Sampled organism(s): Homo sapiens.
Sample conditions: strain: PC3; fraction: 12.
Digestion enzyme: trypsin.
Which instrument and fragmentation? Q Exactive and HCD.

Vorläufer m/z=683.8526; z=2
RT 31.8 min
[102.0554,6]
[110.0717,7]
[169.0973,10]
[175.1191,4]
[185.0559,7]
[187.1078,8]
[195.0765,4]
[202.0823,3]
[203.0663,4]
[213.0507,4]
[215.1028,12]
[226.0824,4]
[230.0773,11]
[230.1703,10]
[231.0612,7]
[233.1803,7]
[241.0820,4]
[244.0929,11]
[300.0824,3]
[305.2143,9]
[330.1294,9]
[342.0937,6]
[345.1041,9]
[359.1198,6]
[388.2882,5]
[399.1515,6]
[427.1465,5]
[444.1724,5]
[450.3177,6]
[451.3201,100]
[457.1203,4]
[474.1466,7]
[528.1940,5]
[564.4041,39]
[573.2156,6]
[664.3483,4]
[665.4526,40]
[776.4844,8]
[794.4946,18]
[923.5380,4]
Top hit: VDDNEETIK[+304.2071]
ID confidence: 99%
Mass error: -3.1 ppm
Intensity explained: 78%
Backbone bonds with an ion: 7 of 8
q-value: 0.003
Protein: Adenylate kinase isoenzyme 1 (AK1, P00568)
Protein positions: 139-147
Neutral mass: 1365.691 Da
Order not fixed by the main ion series: V1-D2
Interpreted peaks:
[102.0554,6] = imm E
[110.0717,7] = ?
[169.0973,10] = ?
[175.1191,4] = ?
[185.0559,7] = ?
[187.1078,8] = a2+
[195.0765,4] = ?
[202.0823,3] = int(DN-CO)
[203.0663,4] = int(DD-CO)
[213.0507,4] = ?
[215.1028,12] = b2+
[226.0824,4] = int(NE-H2O)
[230.0773,11] = int(DN)
[230.1703,10] = ?
[231.0612,7] = int(DD)
[233.1803,7] = ?
[241.0820,4] = ?
[244.0929,11] = int(NE)
[300.0824,3] = ?
[305.2143,9] = tag ion
[330.1294,9] = b3+
[342.0937,6] = ?
[345.1041,9] = int(DDN)
[359.1198,6] = int(DNE)
[388.2882,5] = ?
[399.1515,6] = ?
[427.1465,5] = b4-NH3+
[444.1724,5] = b4+
[450.3177,6] = ?
[451.3201,100] = y1+
[457.1203,4] = ?
[474.1466,7] = int(DDNE)
[528.1940,5] = ?
[564.4041,39] = y2+
[573.2156,6] = b5+
[664.3483,4] = ?
[665.4526,40] = y3+
[776.4844,8] = y4-H2O+
[794.4946,18] = y4+
[923.5380,4] = y5+